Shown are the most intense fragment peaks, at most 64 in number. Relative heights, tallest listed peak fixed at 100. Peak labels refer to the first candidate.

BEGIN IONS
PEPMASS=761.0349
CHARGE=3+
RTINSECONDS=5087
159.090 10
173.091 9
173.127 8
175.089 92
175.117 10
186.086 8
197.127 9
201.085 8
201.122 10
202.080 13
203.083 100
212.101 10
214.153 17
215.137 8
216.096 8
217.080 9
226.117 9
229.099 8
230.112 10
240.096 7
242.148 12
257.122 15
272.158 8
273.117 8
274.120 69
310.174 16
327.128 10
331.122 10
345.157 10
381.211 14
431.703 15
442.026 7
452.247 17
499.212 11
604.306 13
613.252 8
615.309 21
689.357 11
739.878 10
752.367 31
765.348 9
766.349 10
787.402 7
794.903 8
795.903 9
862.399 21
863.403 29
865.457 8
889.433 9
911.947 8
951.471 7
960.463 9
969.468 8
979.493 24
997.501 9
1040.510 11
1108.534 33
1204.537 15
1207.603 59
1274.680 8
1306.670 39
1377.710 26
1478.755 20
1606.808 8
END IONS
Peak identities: y2 310.174 | y3 381.211 | y4 452.247 | y5 615.309 | y6 752.367 | y7 865.457 | y8 979.493 | y9 1108.534 | y10 1207.603 | y10^2 604.306 | y11 1306.670 | y12 1377.710 | y12^2 689.357 | y13 1478.755 | y13^2 739.878 | y14 1606.808 | y16^2 911.947 | b2 203.083 | b3 274.120 | b4 345.157 | y14-H2O^2 794.903 | a2 175.089 | int. TA 173.091 | int. AN 186.086 | int. NS 202.080 | int. QT-H2O 212.101 | int. SE 217.080 | int. QT 230.112 | int. AAN 257.122 | int. TAV 272.158 | int. ANS 273.117 | int. NSE 331.122
Call: AMAANSEQTAVVENLHYAAYK
Confidence: 0.99
Other contenders: -
Molecular formula: C99H153N27O33S
Organism: Sparus aurata
Residues the ladder does not order: A1-M2, S6-E7, Y20-K21

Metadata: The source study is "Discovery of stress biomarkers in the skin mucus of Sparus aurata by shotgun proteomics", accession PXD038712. The sample is from Sparus aurata. Experimental condition: material: skin mucus; treatment: repeated net-handling. Peptides were produced with trypsin as the protease. Data were collected on Q Exactive.